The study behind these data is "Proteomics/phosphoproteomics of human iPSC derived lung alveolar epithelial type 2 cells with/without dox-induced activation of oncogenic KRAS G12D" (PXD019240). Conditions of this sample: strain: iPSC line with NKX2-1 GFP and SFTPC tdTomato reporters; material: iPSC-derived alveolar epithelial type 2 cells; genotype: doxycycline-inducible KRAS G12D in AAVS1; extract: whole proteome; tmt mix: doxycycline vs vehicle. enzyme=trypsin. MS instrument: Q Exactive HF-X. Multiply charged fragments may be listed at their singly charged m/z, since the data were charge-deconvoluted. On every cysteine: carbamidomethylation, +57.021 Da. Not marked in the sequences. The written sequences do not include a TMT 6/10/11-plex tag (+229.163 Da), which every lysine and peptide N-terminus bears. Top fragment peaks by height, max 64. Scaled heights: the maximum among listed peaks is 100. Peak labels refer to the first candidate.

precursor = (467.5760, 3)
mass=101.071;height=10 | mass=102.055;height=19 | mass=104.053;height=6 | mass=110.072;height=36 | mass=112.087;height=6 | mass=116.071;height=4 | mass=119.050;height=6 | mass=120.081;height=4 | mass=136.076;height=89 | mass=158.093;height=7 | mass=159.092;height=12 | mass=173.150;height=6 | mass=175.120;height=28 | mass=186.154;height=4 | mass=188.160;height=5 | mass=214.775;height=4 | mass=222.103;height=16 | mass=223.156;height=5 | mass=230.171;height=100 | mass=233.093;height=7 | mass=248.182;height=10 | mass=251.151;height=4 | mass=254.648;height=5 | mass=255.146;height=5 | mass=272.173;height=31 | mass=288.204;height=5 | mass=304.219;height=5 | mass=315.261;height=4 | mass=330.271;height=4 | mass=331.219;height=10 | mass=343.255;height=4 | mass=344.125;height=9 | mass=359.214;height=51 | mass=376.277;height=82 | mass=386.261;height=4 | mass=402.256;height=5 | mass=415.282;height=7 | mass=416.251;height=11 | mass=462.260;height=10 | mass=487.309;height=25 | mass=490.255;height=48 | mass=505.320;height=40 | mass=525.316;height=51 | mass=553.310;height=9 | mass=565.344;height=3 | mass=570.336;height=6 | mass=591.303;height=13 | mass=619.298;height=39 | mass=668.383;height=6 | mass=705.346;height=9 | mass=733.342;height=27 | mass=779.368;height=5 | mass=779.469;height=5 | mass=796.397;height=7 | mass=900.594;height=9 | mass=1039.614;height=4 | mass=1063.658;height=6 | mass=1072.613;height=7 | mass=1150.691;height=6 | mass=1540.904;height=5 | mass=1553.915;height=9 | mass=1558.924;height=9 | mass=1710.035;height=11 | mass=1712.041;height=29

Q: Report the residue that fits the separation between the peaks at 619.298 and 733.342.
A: Observed 114.044, residue mass 114.043, matched to asparagine (N).

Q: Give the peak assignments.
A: 376.28 y1, 505.32 y2, 668.38 y3, 359.21 b1, 490.26 b2, 619.30 b3, 733.34 b4, 487.31 y2-H2O, 331.22 a1, 462.26 a2, 591.30 a3, 705.35 a4, 102.06 immonium E, 104.05 immonium M, 136.08 immonium Y, 230.17 whole tag

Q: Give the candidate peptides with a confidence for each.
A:
- EMENYEK (confidence 99%)

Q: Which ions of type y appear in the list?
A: y1, y2 and y3.

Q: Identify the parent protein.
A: THO complex subunit 7 (THOC7, Q6I9Y2), residues 77 to 83.